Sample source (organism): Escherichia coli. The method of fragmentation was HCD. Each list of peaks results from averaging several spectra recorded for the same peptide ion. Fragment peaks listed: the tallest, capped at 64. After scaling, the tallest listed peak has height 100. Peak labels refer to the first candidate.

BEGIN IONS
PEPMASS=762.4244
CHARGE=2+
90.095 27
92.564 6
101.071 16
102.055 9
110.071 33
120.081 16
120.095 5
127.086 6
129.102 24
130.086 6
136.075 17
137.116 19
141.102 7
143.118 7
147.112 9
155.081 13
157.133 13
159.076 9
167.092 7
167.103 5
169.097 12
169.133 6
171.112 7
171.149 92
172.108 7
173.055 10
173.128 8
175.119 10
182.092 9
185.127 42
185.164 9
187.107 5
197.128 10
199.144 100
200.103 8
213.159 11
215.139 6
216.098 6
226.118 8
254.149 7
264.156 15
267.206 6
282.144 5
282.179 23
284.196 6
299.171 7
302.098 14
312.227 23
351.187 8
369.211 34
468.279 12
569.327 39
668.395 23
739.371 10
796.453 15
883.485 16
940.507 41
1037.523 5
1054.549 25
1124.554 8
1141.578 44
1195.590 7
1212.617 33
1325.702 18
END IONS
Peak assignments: {"199.14": "b2+", "171.15": "a2+", "1141.58": "y11+", "185.13": "y1+", "940.51": "y9+", "569.33": "y5+", "369.21": "y3+", "1212.62": "y12+", "1054.55": "y10+", "282.18": "y2+", "312.23": "b3+", "668.40": "y6+", "1325.70": "y13+", "101.07": "imm Q", "883.49": "y8+", "796.45": "y7+", "468.28": "y4+", "169.10": "VS-H2O internal", "213.16": "VL internal", "185.16": "VL-CO internal", "159.08": "AS internal", "1124.55": "y11-NH3+", "1195.59": "y12-NH3+", "216.10": "SQ internal", "284.20": "VLA internal", "187.11": "VS internal", "1037.52": "y10-NH3+"}
Sequences that fit:
1. VVLASNGSQVTVSPR[+10.0083] | 99%
Chemical formula: C58[13C]6H112N16[15N]4O22
Protein: Outer membrane lipoprotein SlyB (slyB, P0A905)
Protein positions: 141-155
Order not shown by the fragments: none